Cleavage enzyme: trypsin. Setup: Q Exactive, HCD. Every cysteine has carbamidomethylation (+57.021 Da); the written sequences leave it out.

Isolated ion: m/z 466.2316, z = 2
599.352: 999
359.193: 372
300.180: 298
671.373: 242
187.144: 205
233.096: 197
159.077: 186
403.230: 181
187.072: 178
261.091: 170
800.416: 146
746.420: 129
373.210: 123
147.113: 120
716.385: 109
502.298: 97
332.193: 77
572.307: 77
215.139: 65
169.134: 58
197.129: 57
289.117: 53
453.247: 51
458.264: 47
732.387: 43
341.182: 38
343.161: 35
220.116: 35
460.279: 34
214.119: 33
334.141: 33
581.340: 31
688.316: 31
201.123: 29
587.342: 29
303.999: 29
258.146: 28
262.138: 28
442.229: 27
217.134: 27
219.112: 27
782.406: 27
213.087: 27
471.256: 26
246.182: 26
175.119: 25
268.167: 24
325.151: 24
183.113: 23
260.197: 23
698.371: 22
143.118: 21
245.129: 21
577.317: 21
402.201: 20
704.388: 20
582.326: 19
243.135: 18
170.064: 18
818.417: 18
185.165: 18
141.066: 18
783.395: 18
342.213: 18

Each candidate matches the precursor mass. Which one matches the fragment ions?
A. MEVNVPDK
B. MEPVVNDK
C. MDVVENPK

Answer: A

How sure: 99%
Ion assignments:
| m/z | ion |
|---|---|
| 147.113 | y1 |
| 233.096 | a2 |
| 261.091 | b2 |
| 262.138 | y2 |
| 325.151 | EVN-18 internal |
| 341.182 | y3-18 |
| 343.161 | EVN internal |
| 359.193 | y3 |
| 442.229 | EVNV internal |
| 458.264 | y4 |
| 572.307 | y5 |
| 671.373 | y6 |
| 782.406 | y7-18 |
| 783.395 | y7-17 |
| 800.416 | y7 |
Likely interfering peptide: DAFPVAGQK (2+, m/z 466.75): b2 187.072, y3 332.193, b3 334.141, y4 403.230, y5 502.298, y6 599.352, y7 746.420